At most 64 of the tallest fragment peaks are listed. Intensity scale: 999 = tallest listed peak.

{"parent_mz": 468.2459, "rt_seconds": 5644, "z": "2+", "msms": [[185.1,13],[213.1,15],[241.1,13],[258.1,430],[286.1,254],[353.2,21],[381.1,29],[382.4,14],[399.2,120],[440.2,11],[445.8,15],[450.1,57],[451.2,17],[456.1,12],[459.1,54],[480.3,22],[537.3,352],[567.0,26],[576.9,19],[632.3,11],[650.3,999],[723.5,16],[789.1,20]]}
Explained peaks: y6 at 650.3, a2 at 258.1, y5 at 537.3, b2 at 286.1, b3 at 399.2, precursor-H2O++ at 459.1, b3-H2O at 381.1, y4 at 480.3
Top candidate: (cam)-DILGGFEK (likely, 80%)
Precursor neutral mass: 934.477 Da

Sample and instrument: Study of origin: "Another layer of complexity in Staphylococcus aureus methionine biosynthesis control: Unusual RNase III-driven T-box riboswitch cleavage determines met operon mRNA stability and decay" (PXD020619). Biological source: Staphylococcus aureus subsp. aureus str. Newman. Digestion was done with trypsin. Precursor fragmentation: CID. The fragment scans are low resolution (about ±0.5 m/z).